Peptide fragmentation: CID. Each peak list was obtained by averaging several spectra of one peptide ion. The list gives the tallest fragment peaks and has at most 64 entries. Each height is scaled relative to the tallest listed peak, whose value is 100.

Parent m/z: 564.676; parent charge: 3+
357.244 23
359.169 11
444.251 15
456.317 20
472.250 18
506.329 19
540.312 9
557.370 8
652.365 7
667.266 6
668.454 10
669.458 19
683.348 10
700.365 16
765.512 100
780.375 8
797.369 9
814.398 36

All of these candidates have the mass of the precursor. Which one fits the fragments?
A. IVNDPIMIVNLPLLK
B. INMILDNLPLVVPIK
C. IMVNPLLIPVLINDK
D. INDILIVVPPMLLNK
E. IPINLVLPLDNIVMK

The answer is INMILDNLPLVVPIK, option B.

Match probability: 99%
What each peak is: 765.512 [y7], 814.398 [b7], 357.244 [y3], 456.317 [y4], 506.329 [internal PLVVP], 472.250 [b4], 700.365 [b6], 444.251 [a4], 359.169 [b3], 668.454 [y6], 797.369 [b7-NH3]